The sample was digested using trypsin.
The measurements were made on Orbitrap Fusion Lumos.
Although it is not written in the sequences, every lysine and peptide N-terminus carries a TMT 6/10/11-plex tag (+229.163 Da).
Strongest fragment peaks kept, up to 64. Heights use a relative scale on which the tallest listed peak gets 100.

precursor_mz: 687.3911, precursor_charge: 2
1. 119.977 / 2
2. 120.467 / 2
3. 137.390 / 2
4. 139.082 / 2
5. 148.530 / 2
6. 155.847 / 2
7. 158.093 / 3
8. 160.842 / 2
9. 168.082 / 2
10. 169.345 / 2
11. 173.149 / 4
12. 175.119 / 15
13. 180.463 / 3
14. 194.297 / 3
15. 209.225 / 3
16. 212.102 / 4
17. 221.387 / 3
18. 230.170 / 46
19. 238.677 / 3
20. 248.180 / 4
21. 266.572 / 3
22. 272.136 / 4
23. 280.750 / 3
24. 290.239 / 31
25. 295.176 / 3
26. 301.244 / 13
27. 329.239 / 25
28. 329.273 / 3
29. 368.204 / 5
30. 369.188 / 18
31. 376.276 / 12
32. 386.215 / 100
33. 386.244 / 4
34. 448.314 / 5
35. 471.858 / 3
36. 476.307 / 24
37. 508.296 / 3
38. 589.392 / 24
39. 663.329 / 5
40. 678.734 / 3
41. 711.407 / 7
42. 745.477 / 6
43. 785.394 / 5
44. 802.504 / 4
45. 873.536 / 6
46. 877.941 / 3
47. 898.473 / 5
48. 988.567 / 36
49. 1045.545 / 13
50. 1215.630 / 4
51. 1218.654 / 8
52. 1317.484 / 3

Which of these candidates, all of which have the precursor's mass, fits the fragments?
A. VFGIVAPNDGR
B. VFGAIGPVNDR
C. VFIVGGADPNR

Answer: C

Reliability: 0.99
Annotated peaks:
158.093 → y1-NH3
175.119 → y1
212.102 → internal PN
230.170 → cleaved tag
272.136 → y2-NH3
301.244 → a1
329.239 → b1
368.204 → y3-H2O
369.188 → y3-NH3
386.215 → y3
448.314 → a2
476.307 → b2
589.392 → b3
745.477 → b5
785.394 → y8
802.504 → b6
873.536 → b7
898.473 → y9
988.567 → b8
1045.545 → y10